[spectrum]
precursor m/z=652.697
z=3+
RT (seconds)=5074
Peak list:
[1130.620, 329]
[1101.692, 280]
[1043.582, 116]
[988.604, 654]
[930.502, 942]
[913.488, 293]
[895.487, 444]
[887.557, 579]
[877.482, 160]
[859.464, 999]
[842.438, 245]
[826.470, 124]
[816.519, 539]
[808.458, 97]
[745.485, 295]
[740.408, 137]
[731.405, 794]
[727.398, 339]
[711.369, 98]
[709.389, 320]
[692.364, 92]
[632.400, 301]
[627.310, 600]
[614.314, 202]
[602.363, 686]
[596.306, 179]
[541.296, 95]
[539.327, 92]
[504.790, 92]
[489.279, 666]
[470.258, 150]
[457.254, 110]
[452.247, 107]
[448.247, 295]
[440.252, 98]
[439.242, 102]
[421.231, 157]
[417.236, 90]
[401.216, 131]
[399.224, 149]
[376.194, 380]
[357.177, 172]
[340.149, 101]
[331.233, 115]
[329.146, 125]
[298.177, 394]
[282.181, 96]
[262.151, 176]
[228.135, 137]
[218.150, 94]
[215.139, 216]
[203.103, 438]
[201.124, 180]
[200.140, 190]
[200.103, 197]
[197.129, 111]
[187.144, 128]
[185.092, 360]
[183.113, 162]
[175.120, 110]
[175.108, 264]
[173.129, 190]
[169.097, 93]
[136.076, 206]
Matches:
- QVEIGSLVSIAQEILNSR - 99%
Calculated monoisotopic mass: 1955.0688 Da | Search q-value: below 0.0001 | Species: Photorhabdus laumondii | Precursor neutral mass: 1955.069 Da
Identified fragments:
| m/z | ion |
|---|---|
| 175.120 | y1 |
| 262.151 | y2 |
| 376.194 | y3 |
| 489.279 | y4 |
| 602.363 | y5 |
| 731.405 | y6 |
| 859.464 | y7 |
| 930.502 | y8 |
| 1043.582 | y9 |
| 1130.620 | y10 |
| 228.135 | b2 |
| 357.177 | b3 |
| 470.258 | b4 |
| 614.314 | b6 |
| 727.398 | b7 |
| 826.470 | b8 |
| 842.438 | y7-NH3 |
| 421.231 | y7-H2O++ |
| 340.149 | b3-NH3 |
| 452.247 | b4-H2O |
| 596.306 | b6-H2O |
| 709.389 | b7-H2O |
| 808.458 | b8-H2O |
| 895.487 | b9-H2O |
| 200.140 | a2 |
| 173.129 | internal SL-CO |
| 183.113 | internal SL-H2O |
| 200.103 | internal AQ |
| 201.124 | internal SL |
| 329.146 | internal AQE |
| 399.224 | internal VEIG |
Probably co-isolated: TTLTAAITTVLAK/2 at m/z 652.40, with b2 203.103, y2 218.150, y3 331.233, b4 417.236, y6 632.400, y7 745.485, y8 816.519, y9 887.557, y10 988.604, y11 1101.692

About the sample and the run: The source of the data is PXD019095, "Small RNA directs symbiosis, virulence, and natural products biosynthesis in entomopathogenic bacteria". Source species: Photorhabdus laumondii. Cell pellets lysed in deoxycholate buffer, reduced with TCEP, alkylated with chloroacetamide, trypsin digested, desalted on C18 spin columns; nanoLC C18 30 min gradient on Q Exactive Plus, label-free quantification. Digested with trypsin.